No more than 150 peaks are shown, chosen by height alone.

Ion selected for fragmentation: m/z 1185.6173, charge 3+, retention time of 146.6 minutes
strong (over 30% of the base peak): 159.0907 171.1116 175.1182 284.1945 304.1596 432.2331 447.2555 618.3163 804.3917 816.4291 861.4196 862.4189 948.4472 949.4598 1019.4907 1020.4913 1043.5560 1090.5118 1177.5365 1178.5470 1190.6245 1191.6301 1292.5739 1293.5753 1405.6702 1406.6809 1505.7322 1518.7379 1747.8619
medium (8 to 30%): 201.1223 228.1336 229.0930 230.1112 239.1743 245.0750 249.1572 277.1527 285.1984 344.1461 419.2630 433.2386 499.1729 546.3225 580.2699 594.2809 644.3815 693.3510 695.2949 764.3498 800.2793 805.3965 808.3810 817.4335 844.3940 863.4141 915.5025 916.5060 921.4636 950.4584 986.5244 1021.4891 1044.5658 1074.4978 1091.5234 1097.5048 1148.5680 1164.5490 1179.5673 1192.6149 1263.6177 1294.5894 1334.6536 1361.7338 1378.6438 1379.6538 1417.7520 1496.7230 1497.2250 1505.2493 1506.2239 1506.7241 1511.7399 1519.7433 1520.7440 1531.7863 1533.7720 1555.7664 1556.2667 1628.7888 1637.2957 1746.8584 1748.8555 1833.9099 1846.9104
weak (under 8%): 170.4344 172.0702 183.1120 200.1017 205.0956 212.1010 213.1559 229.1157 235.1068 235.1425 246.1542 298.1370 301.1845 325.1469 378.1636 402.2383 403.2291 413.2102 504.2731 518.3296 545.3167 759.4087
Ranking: {"GILYVDEVNLLDDHLVDILLDSAASGWNTVER": "strong"}
Modified residues: none; Chemical formula: C158H248N40O53; Monoisotopic mass: 3553.7940 Da; Precursor error: +10.1 ppm; Explained intensity: 59%; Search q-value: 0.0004
Peak labels: 175.12 -> y1; 304.16 -> y2; 403.23 -> y3; 504.27 -> y4; 618.32 -> y5; 804.39 -> y6; 861.42 -> y7; 948.45 -> y8; 1019.49 -> y9; 1090.51 -> y10; 1177.54 -> y11; 1292.57 -> y12; 1405.67 -> y13; 1518.74 -> y14; 816.43 -> y15++; 1746.86 -> y16; 1505.25 -> y27++; 171.11 -> b2; 284.19 -> b3; 447.26 -> b4; 546.32 -> b5; 844.39 -> y7-NH3; 580.27 -> y11-H2O++; 1496.72 -> y27-NH3++; 419.26 -> a4; 518.33 -> a5; 183.11 -> internal TV-H2O; 201.12 -> internal TV; 212.10 -> internal SAA-H2O; 228.13 -> internal NL; 229.12 -> internal EV; 230.11 -> internal SAA; 245.08 -> internal DE; 249.16 -> internal LY-CO; 277.15 -> internal LY; 378.16 -> internal YVD; 159.09 -> Imm-W; 285.20 -> b3 iso1; 805.40 -> y6 iso1; 862.42 -> y7 iso1; 1020.49 -> y9 iso1; 1021.49 -> y9 iso2; 1091.52 -> y10 iso1; 1178.55 -> y11 iso1; 1293.58 -> y12 iso1; 1294.59 -> y12 iso2; 1406.68 -> y13 iso1; 1497.23 -> y27-NH3++ iso1; 1519.74 -> y14 iso1; 1520.74 -> y14 iso2; 1747.86 -> y16 iso1; 1748.86 -> y16 iso2

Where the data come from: Enzymatic digestion was performed using trypsin. Acquisition instrument: Q Exactive.